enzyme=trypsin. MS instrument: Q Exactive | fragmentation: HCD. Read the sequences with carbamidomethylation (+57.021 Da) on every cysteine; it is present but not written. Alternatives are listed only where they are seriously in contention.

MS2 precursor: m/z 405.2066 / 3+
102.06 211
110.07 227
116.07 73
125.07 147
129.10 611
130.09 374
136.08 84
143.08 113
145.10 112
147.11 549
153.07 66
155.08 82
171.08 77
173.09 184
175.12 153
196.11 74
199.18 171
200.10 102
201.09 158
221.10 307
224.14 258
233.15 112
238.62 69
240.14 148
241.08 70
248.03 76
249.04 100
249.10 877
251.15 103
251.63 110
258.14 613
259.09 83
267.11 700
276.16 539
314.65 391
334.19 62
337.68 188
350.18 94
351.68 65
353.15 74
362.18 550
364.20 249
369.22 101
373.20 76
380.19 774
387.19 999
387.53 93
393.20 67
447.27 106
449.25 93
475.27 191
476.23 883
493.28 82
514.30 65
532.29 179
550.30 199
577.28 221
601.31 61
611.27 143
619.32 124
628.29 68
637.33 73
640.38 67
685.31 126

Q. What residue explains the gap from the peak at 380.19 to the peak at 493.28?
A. The match is leucine or isoleucine (L/I): gap 113.09, residue mass 113.08.

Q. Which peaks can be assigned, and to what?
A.
* 147.11 = y1 +K
* 276.16 = y2 +E
* 476.23 = y4 +AE
* 238.62 = y4^2+
* 577.28 = y5 +T
* 267.11 = b2 +EH
* 380.19 = b3 +L
* 493.28 = b4 +L
* 550.30 = b5 +G
* 637.33 = b6 +S
* 129.10 = y1-H2O
* 130.09 = y1-NH3
* 258.14 = y2-H2O
* 387.19 = y3-H2O
* 249.10 = b2-H2O
* 362.18 = b3-H2O
* 475.27 = b4-H2O
* 532.29 = b5-H2O
* 619.32 = b6-H2O
* 102.06 = a1
* 145.10 = int TA-CO
* 155.08 = int TA-H2O
* 173.09 = int TA
* 201.09 = int AE
* 241.08 = int EE-H2O
* 251.15 = int HL
* 259.09 = int EE
* 110.07 = imm(H)

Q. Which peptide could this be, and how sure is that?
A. EHLLGSTAEEK
Posterior probability: 99%

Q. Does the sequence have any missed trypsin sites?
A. It has none.

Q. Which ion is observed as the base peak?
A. m/z 387.19 = y3-H2O; the last 3 residues (EEK), charge 1+ after loss of water.